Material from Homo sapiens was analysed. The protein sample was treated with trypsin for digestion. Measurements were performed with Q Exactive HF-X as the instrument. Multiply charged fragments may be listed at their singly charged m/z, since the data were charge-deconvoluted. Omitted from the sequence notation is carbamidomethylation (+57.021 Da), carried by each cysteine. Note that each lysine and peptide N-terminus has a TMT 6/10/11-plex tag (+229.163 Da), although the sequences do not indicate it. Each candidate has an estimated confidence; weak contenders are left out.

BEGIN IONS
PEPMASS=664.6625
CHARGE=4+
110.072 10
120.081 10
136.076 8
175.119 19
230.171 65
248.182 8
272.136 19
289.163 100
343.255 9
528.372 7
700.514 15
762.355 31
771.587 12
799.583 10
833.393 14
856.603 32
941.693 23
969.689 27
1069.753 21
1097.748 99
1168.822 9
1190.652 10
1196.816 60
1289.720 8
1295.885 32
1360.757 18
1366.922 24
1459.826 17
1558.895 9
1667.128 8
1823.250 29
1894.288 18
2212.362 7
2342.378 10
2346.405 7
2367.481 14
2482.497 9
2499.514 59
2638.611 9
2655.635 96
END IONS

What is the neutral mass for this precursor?
The value is 2654.621 Da, the product of (m/z − 1.00728) and 4.

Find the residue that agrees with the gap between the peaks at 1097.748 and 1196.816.
A gap of 99.068 fits valine (V), residue mass 99.068.

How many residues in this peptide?
19 residues long.

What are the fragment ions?
120.081: imm. F | 175.119: y1 | 230.171: whole tag | 272.136: y2-NH3 | 289.163: y2 | 343.255: b1 | 528.372: int AVK | 700.514: b2 | 762.355: y7 | 771.587: a3 | 799.583: b3 | 833.393: y8 | 856.603: b4 | 941.693: a5 | 969.689: b5 | 1069.753: a6 | 1097.748: b6 | 1168.822: a7 | 1190.652: y9 | 1196.816: b7 | 1289.720: y10 | 1295.885: b8 | 1360.757: y11 | 1366.922: b9 | 1459.826: y12 | 1558.895: y13 | 1823.250: b11 | 1894.288: b12 | 2367.481: b17 | 2655.635: precursor

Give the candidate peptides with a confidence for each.
LKVGLQVVAVKAPGFGDNR (almost certain, 99%)

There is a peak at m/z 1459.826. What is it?
m/z 1459.826 is identified as y12, representing the last 12 residues (VAVKAPGFGDNR), charge 1+.